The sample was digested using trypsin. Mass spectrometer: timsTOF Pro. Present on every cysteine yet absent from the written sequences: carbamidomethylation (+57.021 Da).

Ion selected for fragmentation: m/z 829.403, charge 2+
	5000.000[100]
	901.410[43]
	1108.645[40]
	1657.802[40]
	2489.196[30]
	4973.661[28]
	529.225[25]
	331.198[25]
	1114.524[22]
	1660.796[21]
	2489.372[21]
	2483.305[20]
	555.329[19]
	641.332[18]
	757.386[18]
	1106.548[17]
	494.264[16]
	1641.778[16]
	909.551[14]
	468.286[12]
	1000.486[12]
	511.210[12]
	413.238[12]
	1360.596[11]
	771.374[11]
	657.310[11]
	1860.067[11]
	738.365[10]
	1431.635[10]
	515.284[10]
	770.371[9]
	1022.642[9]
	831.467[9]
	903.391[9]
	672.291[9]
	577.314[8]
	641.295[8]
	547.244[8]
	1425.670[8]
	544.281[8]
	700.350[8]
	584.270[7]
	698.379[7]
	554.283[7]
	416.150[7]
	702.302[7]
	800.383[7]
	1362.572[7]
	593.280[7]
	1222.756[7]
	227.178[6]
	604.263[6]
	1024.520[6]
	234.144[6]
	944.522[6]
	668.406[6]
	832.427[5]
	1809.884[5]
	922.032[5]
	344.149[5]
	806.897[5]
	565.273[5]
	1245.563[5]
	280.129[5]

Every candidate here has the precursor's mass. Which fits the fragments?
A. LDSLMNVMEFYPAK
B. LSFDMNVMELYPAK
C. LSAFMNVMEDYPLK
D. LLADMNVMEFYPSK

LLADMNVMEFYPSK, labeled D.

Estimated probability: 99%
Ions assigned: [(234.14, "y2"), (331.20, "y3"), (494.26, "y4"), (641.33, "y5"), (770.37, "y6"), (901.41, "y7"), (1000.49, "y8"), (1114.52, "y9"), (1245.56, "y10"), (1360.60, "y11"), (1431.64, "y12"), (227.18, "b2"), (413.24, "b4"), (544.28, "b5"), (757.39, "b7"), (672.29, "y11-17^2"), (641.30, "b6-17"), (1657.80, "p")]